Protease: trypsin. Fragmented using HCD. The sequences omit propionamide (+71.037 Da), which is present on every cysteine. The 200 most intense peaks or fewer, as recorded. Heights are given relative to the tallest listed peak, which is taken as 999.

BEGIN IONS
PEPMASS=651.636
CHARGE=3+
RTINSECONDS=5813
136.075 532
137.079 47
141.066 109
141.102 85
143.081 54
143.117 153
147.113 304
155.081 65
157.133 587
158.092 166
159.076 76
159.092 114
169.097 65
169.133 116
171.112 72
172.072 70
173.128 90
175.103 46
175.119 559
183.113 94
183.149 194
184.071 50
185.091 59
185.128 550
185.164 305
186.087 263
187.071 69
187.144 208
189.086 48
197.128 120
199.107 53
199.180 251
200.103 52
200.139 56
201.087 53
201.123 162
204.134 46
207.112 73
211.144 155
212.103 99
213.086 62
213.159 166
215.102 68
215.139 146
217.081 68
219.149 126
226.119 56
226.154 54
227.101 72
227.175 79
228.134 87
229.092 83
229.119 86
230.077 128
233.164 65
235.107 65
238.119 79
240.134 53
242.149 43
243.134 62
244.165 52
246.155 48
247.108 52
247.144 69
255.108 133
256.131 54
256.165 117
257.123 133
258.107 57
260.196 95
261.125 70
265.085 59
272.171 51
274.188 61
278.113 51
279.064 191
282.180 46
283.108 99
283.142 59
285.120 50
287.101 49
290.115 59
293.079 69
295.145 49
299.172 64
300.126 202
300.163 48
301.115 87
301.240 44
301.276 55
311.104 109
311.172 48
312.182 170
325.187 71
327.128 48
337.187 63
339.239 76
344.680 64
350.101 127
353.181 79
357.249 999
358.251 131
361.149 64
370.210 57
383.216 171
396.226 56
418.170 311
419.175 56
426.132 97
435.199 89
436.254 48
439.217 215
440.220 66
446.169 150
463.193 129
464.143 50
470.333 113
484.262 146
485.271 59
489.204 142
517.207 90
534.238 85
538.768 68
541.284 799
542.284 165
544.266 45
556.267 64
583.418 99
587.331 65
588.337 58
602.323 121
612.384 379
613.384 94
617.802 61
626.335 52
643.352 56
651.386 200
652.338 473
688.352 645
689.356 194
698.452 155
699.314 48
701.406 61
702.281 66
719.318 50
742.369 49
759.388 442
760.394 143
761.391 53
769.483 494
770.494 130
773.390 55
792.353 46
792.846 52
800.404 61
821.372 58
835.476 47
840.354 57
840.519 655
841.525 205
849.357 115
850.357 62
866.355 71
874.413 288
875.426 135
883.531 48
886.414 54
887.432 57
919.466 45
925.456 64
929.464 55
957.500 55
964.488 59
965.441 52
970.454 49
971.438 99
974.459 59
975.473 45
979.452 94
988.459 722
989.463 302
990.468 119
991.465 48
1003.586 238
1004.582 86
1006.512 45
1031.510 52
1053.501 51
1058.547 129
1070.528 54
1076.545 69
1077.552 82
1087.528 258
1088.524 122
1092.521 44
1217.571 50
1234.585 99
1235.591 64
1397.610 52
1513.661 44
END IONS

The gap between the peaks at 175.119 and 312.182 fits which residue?
The interval measures 137.063 and matches histidine (H), residue mass 137.059.

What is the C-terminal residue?
R (arginine).

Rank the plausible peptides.
LAANADM[+31.9898]FVNDAFGTAHR
Estimated confidence: 0.90

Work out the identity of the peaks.
157.133 is a2, 158.092 is y1-NH3, 175.119 is y1, 185.128 is b2, 256.165 is b3, 257.123 is internal-AAN, 301.115 is internal-NAD, 312.182 is y2, 344.680 is y6^2, 350.101 is internal-ADM[+31.9898], 353.181 is b4-NH3, 370.210 is b4, 383.216 is y3, 426.132 is internal-DM[+31.9898]F, 464.143 is internal-NADM[+31.9898], 484.262 is y4, 541.284 is y5, 542.284 is y5+i, 544.266 is y10^2, 556.267 is b6, 617.802 is y11^2, 688.352 is y6, 689.356 is y6+i, 699.314 is y12^2, 702.281 is b7-NH3, 742.369 is y7-NH3, 759.388 is y7, 760.394 is y7+i, 761.391 is y7+2i, 792.353 is y14^2, 840.354 is y15-H2O^2, 874.413 is y8, 965.441 is b9, 970.454 is y9-H2O, 971.438 is y9-NH3, 988.459 is y9, 989.463 is y9+i, 990.468 is y9+2i, 991.465 is y9+3i, 1087.528 is y10, 1088.524 is y10+i, 1217.571 is y11-NH3, 1234.585 is y11, 1235.591 is y11+i, 1397.610 is y12

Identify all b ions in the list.
b2, b3, b4, b6 and b9.

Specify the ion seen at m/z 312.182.
That's y2 at m/z 312.182, in other words the last 2 residues (HR), charge 1+.

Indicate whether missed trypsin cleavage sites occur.
No missed cleavages.